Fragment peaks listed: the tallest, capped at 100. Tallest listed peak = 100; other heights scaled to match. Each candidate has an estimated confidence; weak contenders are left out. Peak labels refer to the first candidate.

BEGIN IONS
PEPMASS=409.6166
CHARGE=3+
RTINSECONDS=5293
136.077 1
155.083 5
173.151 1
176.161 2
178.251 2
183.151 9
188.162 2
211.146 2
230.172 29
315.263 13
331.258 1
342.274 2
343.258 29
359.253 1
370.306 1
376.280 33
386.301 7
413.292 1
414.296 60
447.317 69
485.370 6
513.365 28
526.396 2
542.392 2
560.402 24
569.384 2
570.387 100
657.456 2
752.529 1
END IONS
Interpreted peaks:
mz,ion
376.280,y1+
447.317,y2+
560.402,y3+
657.456,y4+
343.258,b1+
414.296,b2+
513.365,b3+
570.387,b4+
359.253,y1-NH3+
542.392,y3-H2O+
315.263,a1+
386.301,a2+
485.370,a3+
155.083,int. GP
183.151,int. PL-CO
211.146,int. PL
230.172,whole tag
Proposed sequence: (tmt)-IAVGPLAK(tmt) [0.99]
Chemical formula: C52[13C]8H105N11[15N]2O13
Theoretical neutral mass: 1225.8164 Da
Mass error: +9.4 ppm
Matched intensity: 96%
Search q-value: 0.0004
Observed mass: 1225.828 Da
Residues the ladder does not order: none

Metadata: The origin of the sample is Desulfitobacterium hafniense DCB-2. Sample details: strain: DCB-2; material: cells; extract: OFF-Gel peptide fraction; fraction: 12. Cleavage enzyme: trypsin. Instrument used: Orbitrap Fusion Lumos. Fragmentation used: HCD.